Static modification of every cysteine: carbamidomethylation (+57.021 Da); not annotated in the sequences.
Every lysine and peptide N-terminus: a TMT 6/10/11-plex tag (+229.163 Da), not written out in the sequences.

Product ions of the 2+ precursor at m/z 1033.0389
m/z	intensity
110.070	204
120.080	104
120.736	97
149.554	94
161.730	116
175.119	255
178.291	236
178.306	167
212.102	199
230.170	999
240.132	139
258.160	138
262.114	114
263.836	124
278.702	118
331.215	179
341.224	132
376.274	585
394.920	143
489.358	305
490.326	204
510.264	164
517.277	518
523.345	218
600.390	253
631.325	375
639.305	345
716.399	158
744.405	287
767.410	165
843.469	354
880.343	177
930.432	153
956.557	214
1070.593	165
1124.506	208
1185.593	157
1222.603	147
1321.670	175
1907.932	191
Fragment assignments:
y1 175.119
y4 510.264
y5 639.305
y10 1222.603
y11 1321.670
b1 331.215
b3 517.277
b4 631.325
b5 744.405
b6 843.469
b7 956.557
b8 1070.593
y2-H2O 258.160
imm F 120.080
intact tag 230.170
Best hit: TADNLVLNLQDESFTR (prob. 0.99)
Formula: C86[13C]4H146N23[15N]O31 | Monoisotopic mass: 2064.0690 Da | Precursor error: -2.8 ppm | Matched intensity: 49% | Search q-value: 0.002 | Protein's organism: Homo sapiens | Neutral mass: 2064.063 Da | Specificity: one end was not made by the enzyme | Order taken from the database: A2-D3, L9-D11, S13-T15

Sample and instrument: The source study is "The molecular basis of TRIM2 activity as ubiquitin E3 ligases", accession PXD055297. Organisms in this study: Homo sapiens and Mus musculus. The sample: method: TMT isobaric labelling, high pH reversed-phase fractionation, nanoLC-MS/MS DDA; fraction: fraction 10. Digested with trypsin. Fragmentation: HCD.